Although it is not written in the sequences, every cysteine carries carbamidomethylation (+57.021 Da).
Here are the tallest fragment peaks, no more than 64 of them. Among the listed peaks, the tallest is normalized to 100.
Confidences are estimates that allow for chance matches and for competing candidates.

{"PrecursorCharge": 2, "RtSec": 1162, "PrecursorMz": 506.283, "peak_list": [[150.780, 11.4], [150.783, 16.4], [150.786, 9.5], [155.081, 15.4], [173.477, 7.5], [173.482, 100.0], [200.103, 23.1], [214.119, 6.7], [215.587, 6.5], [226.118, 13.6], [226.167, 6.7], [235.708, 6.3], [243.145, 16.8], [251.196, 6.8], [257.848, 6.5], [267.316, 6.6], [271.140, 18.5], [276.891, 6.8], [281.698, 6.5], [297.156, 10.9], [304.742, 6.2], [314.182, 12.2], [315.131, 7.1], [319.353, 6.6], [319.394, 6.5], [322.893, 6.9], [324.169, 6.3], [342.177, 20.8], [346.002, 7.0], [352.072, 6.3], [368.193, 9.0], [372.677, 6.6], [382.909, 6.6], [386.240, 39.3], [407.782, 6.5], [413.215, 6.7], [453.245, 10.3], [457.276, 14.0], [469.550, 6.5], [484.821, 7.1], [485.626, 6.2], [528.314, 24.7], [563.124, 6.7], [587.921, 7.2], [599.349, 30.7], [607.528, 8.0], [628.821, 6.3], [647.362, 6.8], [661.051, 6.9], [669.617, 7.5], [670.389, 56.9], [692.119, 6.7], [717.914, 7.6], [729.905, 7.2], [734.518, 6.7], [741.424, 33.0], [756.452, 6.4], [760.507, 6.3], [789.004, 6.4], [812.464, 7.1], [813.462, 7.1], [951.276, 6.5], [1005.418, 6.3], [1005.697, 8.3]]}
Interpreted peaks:
mz,ion
386.24,y4
457.28,y5
528.31,y6
599.35,y7
670.39,y8
741.42,y9
812.46,y10
200.10,b3
271.14,b4
342.18,b5
413.22,b6
324.17,b5-H2O
243.15,a4
314.18,a5
214.12,int AAA
813.46,y10 M+1
Best hit: AGAAAAAAAPAAK [99%]
Mods: none | Elemental formula: C43H74N14O14 | Calculated mass: 1010.5509 Da | Matched intensity: 41% | Cleavages seen: 7 of 12 | Source protein: YbaK/aminoacyl-tRNA synthetase-associated domain-containing protein (CHLRE_10g425950v5, A0A2K3D9I0) | Location: 208-220 | Taxon: Chlamydomonas reinhardtii

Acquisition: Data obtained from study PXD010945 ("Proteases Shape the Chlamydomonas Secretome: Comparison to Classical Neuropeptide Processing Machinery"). The sample analysed here came from Chlamydomonas reinhardtii. Sample conditions: material: soluble secretome of mating gametes; extract: SDS-PAGE gel slice, tryptic digest. The digesting enzyme was trypsin. Run on Orbitrap Fusion, fragmented with HCD.